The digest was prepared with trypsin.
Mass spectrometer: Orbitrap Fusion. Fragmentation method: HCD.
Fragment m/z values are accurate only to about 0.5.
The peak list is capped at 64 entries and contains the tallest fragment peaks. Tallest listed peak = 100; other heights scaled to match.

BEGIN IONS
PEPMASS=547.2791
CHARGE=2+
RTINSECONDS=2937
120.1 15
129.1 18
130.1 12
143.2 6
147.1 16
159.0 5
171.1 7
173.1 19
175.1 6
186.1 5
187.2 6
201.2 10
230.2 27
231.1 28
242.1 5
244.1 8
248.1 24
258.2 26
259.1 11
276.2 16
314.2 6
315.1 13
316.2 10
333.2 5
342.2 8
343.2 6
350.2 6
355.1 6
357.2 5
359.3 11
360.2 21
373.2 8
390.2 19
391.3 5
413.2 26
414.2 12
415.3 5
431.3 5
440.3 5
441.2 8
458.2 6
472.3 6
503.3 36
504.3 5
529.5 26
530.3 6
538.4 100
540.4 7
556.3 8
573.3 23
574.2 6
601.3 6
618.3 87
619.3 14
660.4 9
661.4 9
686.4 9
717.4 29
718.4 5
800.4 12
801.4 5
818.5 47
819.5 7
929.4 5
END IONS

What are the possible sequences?
- QFTVDLNEK (0.99)

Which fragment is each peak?
immonium F (120.1), y1-H2O (129.1), y1 (147.1), a2 (248.1), b2-H2O or y2-H2O (258.2), y2 or b2 (276.2), b3-H2O (359.3), b3-NH3 (360.2), y3-NH3 (373.2), y3 (390.2), y3 isotope (391.3), b4-H2O (458.2), y4 (503.3), y4 isotope (504.3), parent-H2O^2+ (538.4), b5-H2O (573.3), y5-NH3 (601.3), y5 (618.3), y5 isotope (619.3), b6-H2O (686.4), y6 (717.4), y6 isotope (718.4), b7-H2O or y7-H2O (800.4), y7 (818.5), y7 isotope (819.5), b8-H2O (929.4)

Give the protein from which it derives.
Clp protease ClpX (clpA, A0A147J5D4, Sphingomonas sanguinis), residues 178 to 186 (shared; other genes: 2).

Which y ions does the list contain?
y1, y3, y4, y5, y6 and y7.

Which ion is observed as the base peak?
You are looking at parent-H2O^2+ at m/z 538.4, which corresponds to the whole peptide after loss of water.